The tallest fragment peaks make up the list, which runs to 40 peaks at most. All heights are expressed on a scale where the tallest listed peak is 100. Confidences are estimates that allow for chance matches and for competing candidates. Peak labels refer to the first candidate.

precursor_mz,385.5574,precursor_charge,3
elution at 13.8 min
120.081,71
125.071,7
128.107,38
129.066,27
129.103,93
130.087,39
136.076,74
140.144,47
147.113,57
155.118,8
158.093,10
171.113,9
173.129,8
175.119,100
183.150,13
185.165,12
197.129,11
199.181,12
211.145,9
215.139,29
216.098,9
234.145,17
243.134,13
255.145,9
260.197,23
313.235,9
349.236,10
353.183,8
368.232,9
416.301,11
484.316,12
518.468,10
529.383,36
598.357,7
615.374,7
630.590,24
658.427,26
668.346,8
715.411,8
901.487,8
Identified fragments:
y1+ 147.11
y2+ 260.20
b5+ 668.35
y1-H2O+ 129.10
y1-NH3+ 130.09
Assignment: (-17.03)-QKELWNLLK (confidence 0.60); else YKQFSQILK (confidence 0.10)

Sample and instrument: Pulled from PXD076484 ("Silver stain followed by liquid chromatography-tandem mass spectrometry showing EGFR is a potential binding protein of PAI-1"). In terms of species, the sample is from Homo sapiens. Experimental condition: strain: Panc-1; material: pancreatic ductal adenocarcinoma cells; treatment: pull-down with bait Flag-PAI-1; extract: anti-Flag immunoprecipitate. The protein sample was treated with trypsin for digestion. Acquisition details: instrument Q Exactive Plus, fragmentation HCD.